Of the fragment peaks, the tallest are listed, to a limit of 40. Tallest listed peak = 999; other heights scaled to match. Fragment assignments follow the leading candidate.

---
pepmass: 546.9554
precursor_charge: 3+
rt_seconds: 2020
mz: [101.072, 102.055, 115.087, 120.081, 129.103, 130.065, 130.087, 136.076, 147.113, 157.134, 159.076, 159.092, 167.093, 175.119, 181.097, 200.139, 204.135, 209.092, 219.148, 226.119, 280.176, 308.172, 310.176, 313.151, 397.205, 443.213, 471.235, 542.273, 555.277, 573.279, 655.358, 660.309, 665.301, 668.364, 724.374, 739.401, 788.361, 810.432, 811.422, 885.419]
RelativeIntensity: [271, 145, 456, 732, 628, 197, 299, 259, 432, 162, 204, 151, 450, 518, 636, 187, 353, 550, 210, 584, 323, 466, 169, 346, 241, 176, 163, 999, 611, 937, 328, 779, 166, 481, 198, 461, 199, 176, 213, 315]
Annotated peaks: 129.103 (y1-H2O), 130.087 (y1-NH3), 136.076 (Imm-Y), 147.113 (y1), 159.076 (internal SA), 167.093 (a1), 280.176 (a2), 308.172 (b2), 310.176 (y2), 397.205 (y3), 471.235 (b3), 542.273 (b4), 555.277 (y5), 655.358 (b5), 668.364 (y6), 724.374 (b6-H2O), 739.401 (y7), 810.432 (y8)
Best candidate: (+57.02)-HIYAISSAALSASYK (confidence 35%); H(+57.02)IYAISSAALSASYK (confidence 35%); anything else (confidence 30%)
The site of the modification is ambiguous.
Measured neutral mass: 1637.844 Da

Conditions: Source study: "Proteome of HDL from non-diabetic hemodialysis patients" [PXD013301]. The sample analysed here came from Homo sapiens. Recorded for this sample: material: HDL from plasma; clinical group: hemodialysis, non-diabetic. Proteolysis was carried out with trypsin. Instrument: Q Exactive.